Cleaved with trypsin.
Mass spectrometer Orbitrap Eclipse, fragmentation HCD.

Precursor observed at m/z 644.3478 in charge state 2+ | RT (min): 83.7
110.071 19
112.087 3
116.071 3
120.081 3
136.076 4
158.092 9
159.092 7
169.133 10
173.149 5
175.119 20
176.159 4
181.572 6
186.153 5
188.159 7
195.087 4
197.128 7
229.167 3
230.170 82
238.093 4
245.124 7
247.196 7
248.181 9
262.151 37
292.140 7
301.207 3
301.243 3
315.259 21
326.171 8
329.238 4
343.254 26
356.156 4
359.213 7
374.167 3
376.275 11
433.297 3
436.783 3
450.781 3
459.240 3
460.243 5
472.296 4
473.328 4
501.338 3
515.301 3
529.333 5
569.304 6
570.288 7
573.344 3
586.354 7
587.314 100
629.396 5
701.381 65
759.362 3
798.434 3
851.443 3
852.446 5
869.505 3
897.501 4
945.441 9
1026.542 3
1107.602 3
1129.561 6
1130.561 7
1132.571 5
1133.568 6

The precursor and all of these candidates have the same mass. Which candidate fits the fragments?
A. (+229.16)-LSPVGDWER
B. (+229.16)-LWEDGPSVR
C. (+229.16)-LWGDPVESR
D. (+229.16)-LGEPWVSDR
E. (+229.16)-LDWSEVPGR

Answer C: (+229.16)-LWGDPVESR. Series b and y, matched ions: 3 for A, 6 for B, 12 for C, 3 for D and 3 for E.

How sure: 99%
Explained peaks: 587.314 = y5, 230.170 = intact tag, 701.381 = b4, 262.151 = y2, 343.254 = b1, 315.259 = a1, 175.119 = y1, 169.133 = int. PV-28, 158.092 = y1-17, 945.441 = y8, 326.171 = int. PVE, 197.128 = int. PV, 570.288 = y5-17, 586.354 = b3, 159.092 = imm(W), 245.124 = y2-17, 569.304 = y5-18, 529.333 = b2, 897.501 = b6, 1026.542 = b7, 798.434 = b5, 501.338 = a2, 869.505 = a6, 759.362 = y7, 374.167 = y3-17, 112.087 = imm(R-17)